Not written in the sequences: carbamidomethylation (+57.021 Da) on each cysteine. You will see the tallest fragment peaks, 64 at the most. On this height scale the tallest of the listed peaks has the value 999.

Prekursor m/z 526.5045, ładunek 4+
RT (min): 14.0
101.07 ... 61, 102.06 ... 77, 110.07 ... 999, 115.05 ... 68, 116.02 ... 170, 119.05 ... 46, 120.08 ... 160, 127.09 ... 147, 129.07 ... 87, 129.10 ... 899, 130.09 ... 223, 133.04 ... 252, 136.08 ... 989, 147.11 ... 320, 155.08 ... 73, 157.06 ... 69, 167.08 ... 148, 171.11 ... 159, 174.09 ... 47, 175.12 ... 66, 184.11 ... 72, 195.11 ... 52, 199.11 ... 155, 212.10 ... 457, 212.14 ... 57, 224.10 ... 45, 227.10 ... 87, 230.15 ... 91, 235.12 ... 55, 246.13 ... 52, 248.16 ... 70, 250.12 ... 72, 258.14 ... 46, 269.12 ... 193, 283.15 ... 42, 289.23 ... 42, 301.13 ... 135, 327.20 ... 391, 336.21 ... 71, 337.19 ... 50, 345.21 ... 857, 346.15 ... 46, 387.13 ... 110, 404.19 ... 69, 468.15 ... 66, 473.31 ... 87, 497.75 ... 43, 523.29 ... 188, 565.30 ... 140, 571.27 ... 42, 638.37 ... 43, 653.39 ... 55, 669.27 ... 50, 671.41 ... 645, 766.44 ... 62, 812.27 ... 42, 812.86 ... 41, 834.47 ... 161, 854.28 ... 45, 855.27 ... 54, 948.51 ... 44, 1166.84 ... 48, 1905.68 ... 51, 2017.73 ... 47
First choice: NSYHPECLGPNYPTKPTK
Confidence: 90%
Mods: only the fixed ones
Elemental formula: C93H139N25O29S
Explained intensity: 77%
From protein: Histone-lysine N-methyltransferase 2A (KMT2A, Q03164)
Position in protein: 1503-1520
Observed mass: 2101.989 Da
Residues whose order the peaks leave open: N1-G9, P13-T14
Fragment matches: 102.06 = imm E; 110.07 = imm H; 127.09 = int. GP-CO; 129.10 = y1-H2O; 130.09 = y1-NH3; 133.04 = imm C(cam); 136.08 = imm Y; 147.11 = y1; 155.08 = int. GP; 171.11 = int. LG; 174.09 = a2; 184.11 = int. PN-CO; 199.11 = int. PT; 212.10 = int. PN; 227.10 = int. PE; 230.15 = y2-H2O; 235.12 = int. HP; 248.16 = y2; 269.12 = int. GPN; 301.13 = int. YH; 327.20 = y3-H2O; 336.21 = y6(2+); 345.21 = y3; 473.31 = y4; 523.29 = y9(2+); 653.39 = y6-H2O; 671.41 = y6; 834.47 = y7; 948.51 = y8

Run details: In terms of species, the sample is from Homo sapiens. The sample: strain: primary human umbilical vein endothelial cells (HUVEC); material: cells; extract: nuclear protein fraction; treatment: untreated control; method: Q Exactive, data-dependent label-free. The enzyme used for digestion was trypsin. The fragments were produced by HCD.